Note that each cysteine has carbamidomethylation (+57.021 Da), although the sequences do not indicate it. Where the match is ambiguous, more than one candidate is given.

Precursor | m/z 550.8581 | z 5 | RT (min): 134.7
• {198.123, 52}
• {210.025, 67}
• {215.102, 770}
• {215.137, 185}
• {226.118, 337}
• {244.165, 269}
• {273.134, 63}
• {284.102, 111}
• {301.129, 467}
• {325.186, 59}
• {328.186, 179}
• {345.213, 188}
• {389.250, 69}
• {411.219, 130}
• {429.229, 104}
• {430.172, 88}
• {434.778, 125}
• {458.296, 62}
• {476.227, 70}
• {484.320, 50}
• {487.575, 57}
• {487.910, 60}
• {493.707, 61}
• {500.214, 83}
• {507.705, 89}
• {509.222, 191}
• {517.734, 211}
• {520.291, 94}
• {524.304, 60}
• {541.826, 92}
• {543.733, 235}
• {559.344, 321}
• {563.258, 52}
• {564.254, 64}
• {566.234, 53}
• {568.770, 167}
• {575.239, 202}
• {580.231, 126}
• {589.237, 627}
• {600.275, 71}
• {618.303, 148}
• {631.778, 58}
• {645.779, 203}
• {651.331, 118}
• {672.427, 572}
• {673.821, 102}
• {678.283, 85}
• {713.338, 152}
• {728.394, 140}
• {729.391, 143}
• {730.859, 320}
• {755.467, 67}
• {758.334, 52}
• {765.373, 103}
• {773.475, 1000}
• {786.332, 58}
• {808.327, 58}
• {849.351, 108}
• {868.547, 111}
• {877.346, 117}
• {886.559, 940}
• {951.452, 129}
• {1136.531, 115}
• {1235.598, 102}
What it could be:
1. YHESGREGTCLPQVGQWNMMNKK - 0.99
Formula: C116H180N36O36S3
Monoisotopic mass: 2749.2523 Da
Error: +0.7 ppm
Explained intensity: 32%
Bond coverage: 12 of 22
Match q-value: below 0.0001
Residues whose order the peaks leave open: Y1-H2, S4-T9, P12-Q13, G15-Q16, N21-K23
Peak identities: a2 273.134, b2 301.129, internal-PQV 325.186, y3 389.250, b3 430.172, y7(2+) 476.227, y12(3+) 487.575, y12(3+) iso1 487.910, b9-18(2+) 500.214, b9(2+) 509.222, y4 520.291, y9(2+) 568.770, b10-18(2+) 580.231, b10(2+) 589.237, y10(2+) 618.303, b11(2+) 645.779, y5 651.331, y11-17(2+) 673.821, y12(2+) 730.859, b13(2+) 758.334, y6 765.373, y7 951.452, y9 1136.531, y10 1235.598
Probable co-eluting peptide: DVLTITLTPK (2+), giving b2 215.102, y2 244.165, b3 328.186, y3 345.213, y4 458.296, y5 559.344, y6 672.427, y7 773.475, y8 886.559

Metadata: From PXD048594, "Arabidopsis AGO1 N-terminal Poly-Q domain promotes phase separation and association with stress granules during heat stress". The sample was prepared from Arabidopsis thaliana. Experimental condition: material: seedlings, GFP immunoprecipitate. The protein sample was treated with trypsin for digestion. The instrument used was Q Exactive Plus.